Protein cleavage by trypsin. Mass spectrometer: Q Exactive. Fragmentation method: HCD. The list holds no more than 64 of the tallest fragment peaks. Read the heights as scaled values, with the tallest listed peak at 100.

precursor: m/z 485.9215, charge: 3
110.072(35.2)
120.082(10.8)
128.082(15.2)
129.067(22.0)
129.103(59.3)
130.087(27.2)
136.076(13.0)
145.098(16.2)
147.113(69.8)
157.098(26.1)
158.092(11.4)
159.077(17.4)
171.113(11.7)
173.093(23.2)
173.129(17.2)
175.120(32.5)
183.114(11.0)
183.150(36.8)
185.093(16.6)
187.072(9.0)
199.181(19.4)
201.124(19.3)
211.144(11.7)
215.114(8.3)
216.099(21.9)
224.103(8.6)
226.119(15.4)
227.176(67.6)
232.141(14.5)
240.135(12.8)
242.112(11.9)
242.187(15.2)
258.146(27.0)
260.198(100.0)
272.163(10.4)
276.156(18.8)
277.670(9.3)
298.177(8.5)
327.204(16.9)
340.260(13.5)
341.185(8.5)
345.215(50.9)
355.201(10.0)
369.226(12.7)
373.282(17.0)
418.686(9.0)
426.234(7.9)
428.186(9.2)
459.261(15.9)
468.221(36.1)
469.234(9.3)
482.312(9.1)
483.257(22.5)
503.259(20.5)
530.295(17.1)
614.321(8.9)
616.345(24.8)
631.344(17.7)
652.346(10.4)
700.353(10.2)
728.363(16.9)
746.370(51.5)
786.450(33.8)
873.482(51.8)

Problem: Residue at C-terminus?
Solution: Residue: lysine (K).

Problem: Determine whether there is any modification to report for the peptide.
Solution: No.

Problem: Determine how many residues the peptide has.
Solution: The peptide has 15 residues.

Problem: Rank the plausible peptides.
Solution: GAPISQGVDTANPTK
Posterior probability: 0.99

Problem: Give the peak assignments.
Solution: 129.07 (b_2) | 129.10 (y_1-H2O) | 130.09 (y_1-NH3) | 147.11 (y_1) | 226.12 (b_3) | 298.18 (int(PIS)) | 327.20 (y_3-H2O) | 345.22 (y_3) | 426.23 (b_5) | 459.26 (y_4) | 483.26 (int(PISQG)) | 530.30 (y_5) | 614.32 (y_6-NH3) | 631.34 (y_6) | 728.36 (y_7-H2O) | 746.37 (y_7)

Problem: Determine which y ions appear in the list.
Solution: y1, y3, y4, y5, y6 and y7.

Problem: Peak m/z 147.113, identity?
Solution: m/z: 147.113 | Ion: y_1 | Description: the last residue (K), charge 1+